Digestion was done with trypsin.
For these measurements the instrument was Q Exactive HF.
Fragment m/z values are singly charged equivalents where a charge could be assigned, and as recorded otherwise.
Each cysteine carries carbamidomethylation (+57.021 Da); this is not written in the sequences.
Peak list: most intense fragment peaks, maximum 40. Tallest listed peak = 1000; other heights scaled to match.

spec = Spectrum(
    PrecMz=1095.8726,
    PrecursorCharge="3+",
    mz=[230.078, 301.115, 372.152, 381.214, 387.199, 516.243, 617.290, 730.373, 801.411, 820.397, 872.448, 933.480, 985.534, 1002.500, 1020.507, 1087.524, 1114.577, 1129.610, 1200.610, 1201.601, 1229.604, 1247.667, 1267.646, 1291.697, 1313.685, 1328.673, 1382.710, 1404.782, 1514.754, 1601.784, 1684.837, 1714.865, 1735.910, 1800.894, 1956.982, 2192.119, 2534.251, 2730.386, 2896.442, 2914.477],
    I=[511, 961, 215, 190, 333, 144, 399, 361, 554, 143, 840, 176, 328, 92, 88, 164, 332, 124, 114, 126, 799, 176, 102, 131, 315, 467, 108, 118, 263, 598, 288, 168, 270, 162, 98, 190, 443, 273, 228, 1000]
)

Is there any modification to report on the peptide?
Modifications to report: none.

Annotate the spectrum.
387.199 y3+, 516.243 y4+, 617.290 y5+, 730.373 y6+, 801.411 y7+, 872.448 y8+, 985.534 y9+, 1114.577 y10+, 1229.604 y11+, 1328.673 y12+, 1514.754 y13+, 1601.784 y14+, 1714.865 y15+, 1956.982 y17+, 2534.251 y22+, 2730.386 y24+, 2914.477 y26+, 230.078 b2+, 301.115 b3+, 372.152 b4+, 1684.837 b16+, 2896.442 y26-H2O+, 381.214 int(PSPV)

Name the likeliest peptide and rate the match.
{"DNAAPSPVPTNHQELISWVDEIAAITEPDR": 0.99}

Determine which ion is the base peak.
The ion observed at m/z 2914.477 is y26+. It represents the last 26 residues (PSPVPTNHQELISWVDEIAAITEPDR), charge 1+.